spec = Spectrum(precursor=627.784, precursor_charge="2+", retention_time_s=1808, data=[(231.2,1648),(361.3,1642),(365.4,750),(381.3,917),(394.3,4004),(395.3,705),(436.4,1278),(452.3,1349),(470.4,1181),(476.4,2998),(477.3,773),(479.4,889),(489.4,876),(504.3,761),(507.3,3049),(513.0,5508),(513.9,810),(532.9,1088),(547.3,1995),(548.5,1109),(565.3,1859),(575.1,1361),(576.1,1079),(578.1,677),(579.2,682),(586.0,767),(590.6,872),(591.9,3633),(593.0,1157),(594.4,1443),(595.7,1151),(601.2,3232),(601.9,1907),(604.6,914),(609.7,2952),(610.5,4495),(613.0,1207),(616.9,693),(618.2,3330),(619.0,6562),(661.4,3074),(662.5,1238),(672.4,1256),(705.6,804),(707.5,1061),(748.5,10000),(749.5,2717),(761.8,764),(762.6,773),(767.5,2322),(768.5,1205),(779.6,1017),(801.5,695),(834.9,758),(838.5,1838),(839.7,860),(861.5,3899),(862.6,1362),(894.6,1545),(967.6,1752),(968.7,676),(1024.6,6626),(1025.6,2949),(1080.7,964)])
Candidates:
- TEYLSNADE(+57.02)R	85%
PTMs: carbamidomethylation on E9
Source protein: Cytoplasmic dynein 1 heavy chain 1 (Dync1h1, Q9JHU4)
Residues: 3548-3557
Protein's organism: Mus musculus
Neutral mass: 1253.553 Da
Order taken from the database: T1-E2
Peak annotations:
m/z 361.3: y2
m/z 476.4: y3
m/z 547.3: y4
m/z 661.4: y5
m/z 748.5: y6
m/z 861.5: y7
m/z 1024.6: y8
m/z 513.0: y8^2
m/z 231.2: b2
m/z 394.3: b3
m/z 507.3: b4
m/z 594.4: b5
m/z 779.6: b7
m/z 894.6: b8
m/z 1080.7: b9
m/z 489.4: b4-H2O
m/z 479.4: a4
m/z 619.0: parent-H2O^2
m/z 395.3: b3 iso1
m/z 477.3: y3 iso1
m/z 662.5: y5 iso1
m/z 749.5: y6 iso1
m/z 862.6: y7 iso1
m/z 1025.6: y8 iso1

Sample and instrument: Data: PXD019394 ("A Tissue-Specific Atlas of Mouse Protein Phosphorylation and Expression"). The sample analysed here came from Mus musculus. Experimental condition: run type: fraction series; material: brain; extract: whole proteome, in-gel tryptic digest; fraction: 1. Digested with trypsin. The measurements used LTQ Orbitrap as the mass spectrometer and CID for fragmentation. Expect fragment mass errors of up to 0.5 m/z.